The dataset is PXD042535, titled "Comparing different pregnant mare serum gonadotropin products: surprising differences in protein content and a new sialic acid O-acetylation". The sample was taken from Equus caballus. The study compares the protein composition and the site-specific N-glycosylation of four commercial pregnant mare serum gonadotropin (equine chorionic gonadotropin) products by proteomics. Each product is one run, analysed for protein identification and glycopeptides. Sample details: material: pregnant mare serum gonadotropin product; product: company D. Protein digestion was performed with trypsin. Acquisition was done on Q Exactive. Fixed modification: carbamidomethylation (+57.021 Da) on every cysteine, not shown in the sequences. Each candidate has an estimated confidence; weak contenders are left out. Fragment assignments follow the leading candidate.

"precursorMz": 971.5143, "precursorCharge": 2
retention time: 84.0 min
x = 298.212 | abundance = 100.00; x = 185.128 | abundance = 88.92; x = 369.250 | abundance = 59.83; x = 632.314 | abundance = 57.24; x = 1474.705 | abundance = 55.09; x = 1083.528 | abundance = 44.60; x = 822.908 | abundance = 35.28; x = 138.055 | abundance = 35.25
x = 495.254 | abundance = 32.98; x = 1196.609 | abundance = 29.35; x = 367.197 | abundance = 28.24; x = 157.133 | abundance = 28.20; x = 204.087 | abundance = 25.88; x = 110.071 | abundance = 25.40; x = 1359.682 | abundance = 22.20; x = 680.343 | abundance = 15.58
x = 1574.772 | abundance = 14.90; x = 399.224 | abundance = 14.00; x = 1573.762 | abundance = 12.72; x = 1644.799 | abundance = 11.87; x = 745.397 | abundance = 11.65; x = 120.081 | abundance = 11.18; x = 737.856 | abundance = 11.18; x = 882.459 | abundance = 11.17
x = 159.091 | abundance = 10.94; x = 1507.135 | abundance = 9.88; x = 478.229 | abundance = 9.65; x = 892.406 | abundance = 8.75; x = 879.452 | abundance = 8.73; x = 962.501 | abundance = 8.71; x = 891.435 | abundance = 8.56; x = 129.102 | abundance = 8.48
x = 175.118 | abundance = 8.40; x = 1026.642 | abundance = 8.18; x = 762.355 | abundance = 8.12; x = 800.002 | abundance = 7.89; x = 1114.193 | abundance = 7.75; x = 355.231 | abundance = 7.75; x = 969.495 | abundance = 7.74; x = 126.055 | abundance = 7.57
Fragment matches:
| m/z | ion |
|---|---|
| 367.197 | y3 +GYK |
| 495.254 | y4 +Q |
| 632.314 | y5 +H |
| 745.397 | y6 +I |
| 882.459 | y7 +H |
| 969.495 | y8 +S |
| 1083.528 | y9 +N |
| 1196.609 | y10 +I |
| 1359.682 | y11 +Y |
| 680.343 | y11++ |
| 1474.705 | y12 +D |
| 737.856 | y12++ |
| 1573.762 | y13 +V |
| 1644.799 | y14 +A |
| 822.908 | y14++ |
| 879.452 | y15++ +L |
| 185.128 | b2 +AL |
| 298.212 | b3 +L |
| 369.250 | b4 +A |
| 129.102 | y1-H2O |
| 478.229 | y4-NH3 |
| 157.133 | a2 |
| 962.501 | precursor-H2O++ |
| 399.224 | LAVD internal |
| 110.071 | Imm-H |
| 1574.772 | y13 M+1 |
Candidate sequences:
  ALLAVDYINSHIHQGYK: high
Modified residues: none; Molecular formula: C89H136N24O25; Backbone bonds with an ion: 13 of 16; Organism: Equus caballus; Stretches of unproven order: A1-L2, G15-K17